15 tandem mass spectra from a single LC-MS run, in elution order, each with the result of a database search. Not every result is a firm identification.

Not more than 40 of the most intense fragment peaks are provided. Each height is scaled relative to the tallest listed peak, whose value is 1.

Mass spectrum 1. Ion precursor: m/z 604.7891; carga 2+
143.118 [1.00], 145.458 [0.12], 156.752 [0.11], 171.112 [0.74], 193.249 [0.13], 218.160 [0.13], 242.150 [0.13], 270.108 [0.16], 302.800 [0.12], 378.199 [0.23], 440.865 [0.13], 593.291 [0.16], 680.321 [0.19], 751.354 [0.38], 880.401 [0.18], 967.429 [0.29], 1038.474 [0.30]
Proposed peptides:
- AVASEASSQSSGK [very strong, 99%]
Chemical formula: C47H81N15O22; Residues whose order the peaks leave open: A1-V2, S8-Q9, S10-K13
Identified fragments: 143.118 (a2), 171.112 (b2), 242.150 (b3), 378.199 (y4), 593.291 (y6), 680.321 (y7), 751.354 (y8), 880.401 (y9), 967.429 (y10), 1038.474 (y11)

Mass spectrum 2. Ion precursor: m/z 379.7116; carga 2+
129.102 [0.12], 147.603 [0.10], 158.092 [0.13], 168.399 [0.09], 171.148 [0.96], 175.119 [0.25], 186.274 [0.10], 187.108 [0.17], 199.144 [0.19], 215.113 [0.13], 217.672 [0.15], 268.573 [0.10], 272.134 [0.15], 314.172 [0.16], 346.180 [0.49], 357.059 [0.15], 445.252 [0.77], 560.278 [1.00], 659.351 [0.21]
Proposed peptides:
- VVDVGGGR [very strong, 99%]
Chemical formula: C31H55N11O11; Residues whose order the peaks leave open: none
Identified fragments: 158.092 (y1-NH3), 171.148 (a2), 175.119 (y1), 199.144 (b2), 215.113 (y2-NH3), 272.134 (y3-NH3), 314.172 (b3), 346.180 (y4), 445.252 (y5), 560.278 (y6), 659.351 (y7)

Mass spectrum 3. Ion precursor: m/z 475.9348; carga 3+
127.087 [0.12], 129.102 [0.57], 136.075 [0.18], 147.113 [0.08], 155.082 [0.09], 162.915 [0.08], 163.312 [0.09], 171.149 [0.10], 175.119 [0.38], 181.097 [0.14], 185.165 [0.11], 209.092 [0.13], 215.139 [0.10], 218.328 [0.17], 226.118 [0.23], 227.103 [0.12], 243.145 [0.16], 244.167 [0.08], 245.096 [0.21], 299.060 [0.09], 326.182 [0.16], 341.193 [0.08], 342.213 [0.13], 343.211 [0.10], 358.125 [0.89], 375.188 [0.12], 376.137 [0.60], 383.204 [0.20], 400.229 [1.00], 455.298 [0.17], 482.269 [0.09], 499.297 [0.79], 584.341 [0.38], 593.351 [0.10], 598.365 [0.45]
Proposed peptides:
- NKVIEPM(ox)VVGPAR [very strong, 99%]
Chemical formula: C62H108N18O18S; Residues whose order the peaks leave open: N1-K2, P6-M7, P11-A12
Identified fragments: 127.087 (internal GP-CO), 155.082 (internal GP), 175.119 (y1), 209.092 (internal EP-H2O), 226.118 (b2-NH3), 227.103 (internal EP), 243.145 (b2), 245.096 (internal PM(ox)), 326.182 (y3-NH3), 342.213 (b3), 343.211 (y3), 383.204 (y4-NH3), 400.229 (y4), 455.298 (b4), 482.269 (y5-NH3), 499.297 (y5), 584.341 (b5), 598.365 (y6)

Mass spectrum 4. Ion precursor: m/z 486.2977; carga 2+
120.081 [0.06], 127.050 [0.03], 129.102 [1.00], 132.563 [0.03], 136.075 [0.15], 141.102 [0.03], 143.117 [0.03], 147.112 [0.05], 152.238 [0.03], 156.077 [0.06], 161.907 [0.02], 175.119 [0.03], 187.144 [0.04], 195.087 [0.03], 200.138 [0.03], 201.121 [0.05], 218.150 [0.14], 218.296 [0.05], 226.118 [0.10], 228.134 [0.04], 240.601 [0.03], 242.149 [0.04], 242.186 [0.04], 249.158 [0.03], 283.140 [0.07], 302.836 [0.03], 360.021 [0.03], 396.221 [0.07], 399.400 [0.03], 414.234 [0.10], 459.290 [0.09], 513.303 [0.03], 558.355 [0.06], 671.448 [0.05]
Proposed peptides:
- KVVDAAIGAK [moderate, 80%]
- IKSPSLQAK [very weak, 5%]
- none of these [very weak, 15%]
Identified fragments under the best match: 129.102 (y1-H2O), 147.112 (y1), 200.138 (y2-H2O), 201.121 (y2-NH3), 218.150 (y2), 459.290 (y5), 513.303 (b5)

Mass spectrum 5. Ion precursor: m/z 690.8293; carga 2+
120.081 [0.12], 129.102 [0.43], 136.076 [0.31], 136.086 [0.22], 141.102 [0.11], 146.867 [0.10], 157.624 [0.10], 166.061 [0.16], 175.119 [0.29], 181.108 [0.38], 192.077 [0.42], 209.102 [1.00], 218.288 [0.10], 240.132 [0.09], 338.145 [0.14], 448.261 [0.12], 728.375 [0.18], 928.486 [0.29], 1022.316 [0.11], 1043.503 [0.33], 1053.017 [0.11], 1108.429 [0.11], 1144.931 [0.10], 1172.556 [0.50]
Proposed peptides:
- AHEDTVNYLYR [very strong, 99%]
Chemical formula: C61H89N17O20; Residues whose order the peaks leave open: A1-H2, T5-V6, N7-Y10
Identified fragments: 136.076 (imm(Y)), 175.119 (y1), 181.108 (a2), 209.102 (b2), 338.145 (b3), 728.375 (y5), 928.486 (y7), 1172.556 (y9)

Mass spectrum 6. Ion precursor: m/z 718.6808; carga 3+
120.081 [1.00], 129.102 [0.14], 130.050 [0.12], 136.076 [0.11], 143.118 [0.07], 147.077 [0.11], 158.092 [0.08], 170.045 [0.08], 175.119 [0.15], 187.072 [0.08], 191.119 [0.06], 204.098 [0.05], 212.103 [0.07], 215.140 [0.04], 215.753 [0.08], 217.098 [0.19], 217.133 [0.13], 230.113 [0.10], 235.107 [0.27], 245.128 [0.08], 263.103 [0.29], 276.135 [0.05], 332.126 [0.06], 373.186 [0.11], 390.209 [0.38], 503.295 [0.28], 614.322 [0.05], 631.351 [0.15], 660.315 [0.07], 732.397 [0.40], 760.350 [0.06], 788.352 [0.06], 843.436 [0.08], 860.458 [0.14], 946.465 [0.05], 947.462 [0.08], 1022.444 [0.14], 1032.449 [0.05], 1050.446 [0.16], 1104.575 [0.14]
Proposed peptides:
- FDSSVDRNEPFQTQIGTGR [strong, 90%]
Chemical formula: C91H140N28O33; Residues whose order the peaks leave open: F1-D2, S3-E9, P10-F11, G16-G18
Identified fragments: 120.081 (imm(F)), 158.092 (y1-NH3), 175.119 (y1), 212.103 (internal QT-H2O), 217.133 (internal PF-CO), 230.113 (internal QT), 235.107 (a2), 245.128 (internal PF), 263.103 (b2), 276.135 (internal FQ), 332.126 (b3-H2O), 373.186 (y4-NH3), 390.209 (y4), 503.295 (y5), 614.322 (y6-NH3), 631.351 (y6), 732.397 (y7), 843.436 (y8-NH3), 860.458 (y8), 946.465 (y17^2), 1050.446 (b9), 1104.575 (y10)

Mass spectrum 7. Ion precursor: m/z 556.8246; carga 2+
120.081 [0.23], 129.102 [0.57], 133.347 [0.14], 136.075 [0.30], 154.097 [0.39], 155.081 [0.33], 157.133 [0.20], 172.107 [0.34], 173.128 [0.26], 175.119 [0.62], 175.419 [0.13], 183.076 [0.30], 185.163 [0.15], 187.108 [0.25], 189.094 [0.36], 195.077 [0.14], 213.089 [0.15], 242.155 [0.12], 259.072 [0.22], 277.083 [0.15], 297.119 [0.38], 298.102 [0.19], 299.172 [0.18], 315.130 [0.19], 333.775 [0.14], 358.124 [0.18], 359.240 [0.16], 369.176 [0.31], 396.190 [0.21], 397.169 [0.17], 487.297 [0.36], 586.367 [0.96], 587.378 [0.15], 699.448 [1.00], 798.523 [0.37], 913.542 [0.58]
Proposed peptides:
- QADVIVQAIR [very strong, 99%]
Chemical formula: C48H85N15O15; Residues whose order the peaks leave open: Q1-A2, A8-I9
Identified fragments: 172.107 (a2), 175.119 (y1), 183.076 (b2-NH3), 297.119 (b3-H2O), 298.102 (b3-NH3), 299.172 (internal VQA), 315.130 (b3), 359.240 (y3), 396.190 (b4-H2O), 397.169 (b4-NH3), 487.297 (y4), 586.367 (y5), 699.448 (y6), 798.523 (y7), 913.542 (y8)

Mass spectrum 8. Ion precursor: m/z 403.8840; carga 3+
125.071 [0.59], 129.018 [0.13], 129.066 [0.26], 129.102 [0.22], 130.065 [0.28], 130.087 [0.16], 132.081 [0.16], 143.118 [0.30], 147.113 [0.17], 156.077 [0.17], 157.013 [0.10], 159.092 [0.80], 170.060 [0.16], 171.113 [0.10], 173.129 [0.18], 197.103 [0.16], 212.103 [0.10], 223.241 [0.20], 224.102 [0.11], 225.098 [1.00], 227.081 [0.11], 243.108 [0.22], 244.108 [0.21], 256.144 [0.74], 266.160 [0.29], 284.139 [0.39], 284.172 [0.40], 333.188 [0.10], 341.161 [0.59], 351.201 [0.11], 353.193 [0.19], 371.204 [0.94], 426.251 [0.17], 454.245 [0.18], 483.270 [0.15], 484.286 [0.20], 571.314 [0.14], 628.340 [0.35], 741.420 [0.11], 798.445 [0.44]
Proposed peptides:
- GAPWGLGSISHK [very strong, 99%]
Chemical formula: C55H84N16O15; Residues whose order the peaks leave open: G1-A2, P3-W4
Identified fragments: 129.066 (b2), 129.102 (y1-H2O), 130.087 (y1-NH3), 147.113 (y1), 159.092 (imm(W)), 266.160 (y2-H2O), 284.172 (y2), 341.161 (internal PWG), 353.193 (y3-H2O), 371.204 (y3), 454.245 (internal PWGL), 484.286 (y4), 571.314 (y5), 628.340 (y6), 741.420 (y7), 798.445 (y8)

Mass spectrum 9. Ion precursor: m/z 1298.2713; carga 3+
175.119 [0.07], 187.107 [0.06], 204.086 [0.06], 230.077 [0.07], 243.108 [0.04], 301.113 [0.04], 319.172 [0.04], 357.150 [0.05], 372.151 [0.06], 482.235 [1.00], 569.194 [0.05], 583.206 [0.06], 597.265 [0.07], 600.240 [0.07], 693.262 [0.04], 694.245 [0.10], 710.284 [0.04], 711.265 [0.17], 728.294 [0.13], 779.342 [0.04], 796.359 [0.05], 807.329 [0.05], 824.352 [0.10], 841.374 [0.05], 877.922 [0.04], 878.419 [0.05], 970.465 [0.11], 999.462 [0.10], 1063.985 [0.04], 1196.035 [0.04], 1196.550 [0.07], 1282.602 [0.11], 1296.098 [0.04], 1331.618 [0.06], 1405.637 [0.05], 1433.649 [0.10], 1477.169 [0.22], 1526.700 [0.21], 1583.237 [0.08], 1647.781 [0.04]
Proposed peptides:
- AANDGGNQIVSGFATVTYEGGETSQRPSQPYIDYGSR [very strong, 99%]
Chemical formula: C166H250N48O61; Residues whose order the peaks leave open: A1-D4, G5-N7, G12-F13, T15-V16, T17-Y18, G20-E22, T23-R26, P27-Q29, P30-I32, G35-S36
Identified fragments: 175.119 (y1), 187.107 (internal VS), 230.077 (internal ND), 243.108 (internal NQ), 301.113 (internal AND), 319.172 (y3), 357.150 (internal GGNQ), 372.151 (b4), 482.235 (y4), 583.206 (b7-NH3), 597.265 (y5), 600.240 (b7), 710.284 (b8-H2O), 711.265 (b8-NH3), 728.294 (b8), 824.352 (b9-NH3), 841.374 (b9), 877.922 (y15^2), 878.419 (y15^2 M+1), 970.465 (y8), 999.462 (y18^2), 1063.985 (y19^2), 1196.035 (y21^2), 1282.602 (y11), 1296.098 (y23^2), 1331.618 (y24^2), 1433.649 (y26^2), 1477.169 (y27^2), 1526.700 (y28^2), 1583.237 (y29^2)

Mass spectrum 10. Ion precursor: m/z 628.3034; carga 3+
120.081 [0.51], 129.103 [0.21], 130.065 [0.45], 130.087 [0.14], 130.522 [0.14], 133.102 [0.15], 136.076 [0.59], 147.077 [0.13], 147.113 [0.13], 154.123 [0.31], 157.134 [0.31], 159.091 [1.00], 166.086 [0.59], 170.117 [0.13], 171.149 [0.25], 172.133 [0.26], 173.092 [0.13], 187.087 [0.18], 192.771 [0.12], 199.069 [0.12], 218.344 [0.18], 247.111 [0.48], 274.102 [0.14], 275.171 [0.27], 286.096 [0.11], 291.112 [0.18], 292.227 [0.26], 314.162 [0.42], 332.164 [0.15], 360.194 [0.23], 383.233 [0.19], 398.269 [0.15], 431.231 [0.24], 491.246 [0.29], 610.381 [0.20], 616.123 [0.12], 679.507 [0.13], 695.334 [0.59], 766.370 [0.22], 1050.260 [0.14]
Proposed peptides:
- VM(ox)IAIGGWGDTAGFSEGAK [strong, 90%]
Chemical formula: C83H127N21O27S; Residues whose order the peaks leave open: V1-M2, I5-T11, G13-F14, S15-E16, G17-A18
Identified fragments: 120.081 (imm(F)), 129.103 (y1-H2O), 130.087 (y1-NH3), 147.113 (y1), 159.091 (imm(W)), 247.111 (b2), 274.102 (internal GDT), 275.171 (y3), 332.164 (internal M(ox)IA), 360.194 (b3), 431.231 (b4), 491.246 (y5), 695.334 (y7), 766.370 (y8)

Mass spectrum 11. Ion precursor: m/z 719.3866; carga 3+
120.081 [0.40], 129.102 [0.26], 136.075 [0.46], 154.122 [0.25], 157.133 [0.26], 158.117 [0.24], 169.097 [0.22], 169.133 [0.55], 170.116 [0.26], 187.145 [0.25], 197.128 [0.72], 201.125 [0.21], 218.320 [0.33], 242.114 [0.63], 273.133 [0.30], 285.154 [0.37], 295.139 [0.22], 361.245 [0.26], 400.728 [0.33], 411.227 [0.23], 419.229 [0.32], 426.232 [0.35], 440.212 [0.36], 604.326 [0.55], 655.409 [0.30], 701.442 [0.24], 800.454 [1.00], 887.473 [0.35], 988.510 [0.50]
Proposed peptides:
- SGPALSTADALALTSPVQDLTK [strong, 90%]
Chemical formula: C93H158N24O34; Residues whose order the peaks leave open: S1-P3, A4-L5, S6-T14, P16-V17, Q18-D19, L20-K22
Identified fragments: 129.102 (y1-H2O), 242.114 (b3), 295.139 (b4-H2O), 361.245 (y3), 400.728 (y7^2), 426.232 (b5), 440.212 (internal PVQD), 604.326 (y5), 800.454 (y7), 887.473 (y8)

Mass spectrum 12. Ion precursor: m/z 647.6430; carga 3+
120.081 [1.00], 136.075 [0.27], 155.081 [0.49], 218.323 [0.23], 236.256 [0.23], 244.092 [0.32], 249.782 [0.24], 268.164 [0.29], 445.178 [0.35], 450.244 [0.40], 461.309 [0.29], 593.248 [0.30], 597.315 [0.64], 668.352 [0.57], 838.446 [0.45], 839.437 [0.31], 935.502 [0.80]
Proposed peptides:
- QDFAEATNEPGLAFAFGR [strong, 90%]
Chemical formula: C87H125N23O28; Residues whose order the peaks leave open: Q1-D2, F3-E9, G11-L12, A15-R18
Identified fragments: 120.081 (imm(F)), 155.081 (internal PG), 244.092 (b2), 268.164 (internal PGL), 445.178 (b4-NH3), 450.244 (y4), 597.315 (y5), 668.352 (y6), 838.446 (y8), 935.502 (y9)

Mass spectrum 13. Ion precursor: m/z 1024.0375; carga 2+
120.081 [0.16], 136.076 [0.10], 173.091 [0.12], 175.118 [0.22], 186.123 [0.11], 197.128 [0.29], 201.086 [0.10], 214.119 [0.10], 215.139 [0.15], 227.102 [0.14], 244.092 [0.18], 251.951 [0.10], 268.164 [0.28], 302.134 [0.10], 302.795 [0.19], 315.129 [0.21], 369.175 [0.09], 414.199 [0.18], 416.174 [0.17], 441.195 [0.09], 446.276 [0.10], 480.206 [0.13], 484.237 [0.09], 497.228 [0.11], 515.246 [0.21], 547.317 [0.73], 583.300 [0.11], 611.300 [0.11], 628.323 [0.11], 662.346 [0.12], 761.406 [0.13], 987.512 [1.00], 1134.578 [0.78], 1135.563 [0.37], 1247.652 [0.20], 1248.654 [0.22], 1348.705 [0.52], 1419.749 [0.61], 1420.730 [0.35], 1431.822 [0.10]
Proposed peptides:
- ITAENVATLFPEVDTSLAR [very strong, 99%]
Chemical formula: C90H147N23O31; Residues whose order the peaks leave open: I1-T2, A3-V6, P11-E12, S16-A18
Identified fragments: 120.081 (imm(F)), 173.091 (internal TA), 175.118 (y1), 186.123 (internal NV-CO), 197.128 (b2-H2O), 201.086 (internal AE), 214.119 (internal NV), 215.139 (b2), 227.102 (internal PE), 244.092 (internal EN), 268.164 (b3-H2O), 302.134 (internal TAE), 315.129 (internal AEN), 414.199 (internal AENV), 416.174 (internal TAEN), 441.195 (internal PEVD), 446.276 (y4), 547.317 (y5), 611.300 (b6-NH3), 628.323 (b6), 662.346 (y6), 761.406 (y7), 987.512 (y9), 1134.578 (y10), 1247.652 (y11), 1248.654 (y11 M+1), 1348.705 (y12), 1419.749 (y13)

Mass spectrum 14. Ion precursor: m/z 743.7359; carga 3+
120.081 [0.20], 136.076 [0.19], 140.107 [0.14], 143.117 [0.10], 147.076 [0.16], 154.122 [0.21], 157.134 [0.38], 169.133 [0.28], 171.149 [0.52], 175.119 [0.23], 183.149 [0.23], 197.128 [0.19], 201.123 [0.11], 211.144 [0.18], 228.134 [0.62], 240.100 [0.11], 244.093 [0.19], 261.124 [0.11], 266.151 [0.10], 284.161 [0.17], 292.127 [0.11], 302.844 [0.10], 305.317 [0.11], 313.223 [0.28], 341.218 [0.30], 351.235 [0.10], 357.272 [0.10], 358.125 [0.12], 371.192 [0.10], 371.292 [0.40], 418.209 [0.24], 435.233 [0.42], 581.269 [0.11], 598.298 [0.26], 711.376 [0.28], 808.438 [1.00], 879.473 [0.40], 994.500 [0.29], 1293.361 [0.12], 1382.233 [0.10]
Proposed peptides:
- GGLLIEQPVSIQDAPLYPYR [weak, 45%]
- GGLIIEQPVSIQDAPLYPYR [weak, 45%]
Identified fragments under the best match: 136.076 (imm(Y)), 169.133 (internal PV-CO), 175.119 (y1), 183.149 (internal PL-CO), 197.128 (internal PV), 201.123 (internal SI), 211.144 (internal PL), 228.134 (b3), 244.093 (internal QD), 261.124 (internal YP), 266.151 (internal PVS-H2O), 284.161 (internal PVS), 313.223 (a4), 341.218 (b4), 371.192 (internal IEQ), 418.209 (y3-NH3), 435.233 (y3), 581.269 (y4-NH3), 598.298 (y4), 711.376 (y5), 808.438 (y6), 879.473 (y7), 994.500 (y8)

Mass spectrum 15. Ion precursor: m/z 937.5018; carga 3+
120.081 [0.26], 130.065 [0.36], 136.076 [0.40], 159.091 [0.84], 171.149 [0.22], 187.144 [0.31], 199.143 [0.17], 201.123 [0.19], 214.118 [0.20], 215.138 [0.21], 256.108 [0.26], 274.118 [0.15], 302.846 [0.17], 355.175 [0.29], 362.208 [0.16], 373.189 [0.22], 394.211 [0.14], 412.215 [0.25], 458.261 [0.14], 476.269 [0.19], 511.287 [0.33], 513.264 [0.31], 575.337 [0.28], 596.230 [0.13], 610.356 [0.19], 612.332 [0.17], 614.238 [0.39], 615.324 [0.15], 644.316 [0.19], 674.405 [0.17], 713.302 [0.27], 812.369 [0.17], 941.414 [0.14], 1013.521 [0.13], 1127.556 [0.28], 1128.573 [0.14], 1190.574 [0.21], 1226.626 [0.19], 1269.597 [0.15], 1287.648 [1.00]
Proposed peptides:
- WSVLETPTVNVVVVPGTENDVVETVK [strong, 90%]
Chemical formula: C126H204N30O42; Residues whose order the peaks leave open: W1-S2, L4-E5, T6-V9, G16-D20, E23-K26
Identified fragments: 159.091 (imm(W)), 171.149 (internal VV-CO), 199.143 (internal VV), 201.123 (internal TV), 214.118 (internal VN), 256.108 (b2-H2O), 274.118 (b2), 355.175 (b3-H2O), 373.189 (b3), 412.215 (internal PTVN), 458.261 (y4-H2O), 476.269 (y4), 511.287 (internal PTVNV), 575.337 (y5), 610.356 (internal PTVNVV), 614.238 (internal PGTEND), 615.324 (b5), 644.316 (y12^2), 674.405 (y6), 1013.521 (b9), 1127.556 (b10), 1190.574 (y11), 1226.626 (b11), 1287.648 (y12)

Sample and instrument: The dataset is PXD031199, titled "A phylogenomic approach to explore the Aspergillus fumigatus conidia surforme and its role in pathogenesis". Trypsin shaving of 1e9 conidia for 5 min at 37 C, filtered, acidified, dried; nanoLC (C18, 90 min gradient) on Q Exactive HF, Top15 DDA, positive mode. Recorded for this sample: material: conidial surface peptides (trypsin shaving); medium: potato dextrose agar. Digestion was done with trypsin. MS/MS acquired on Q Exactive HF.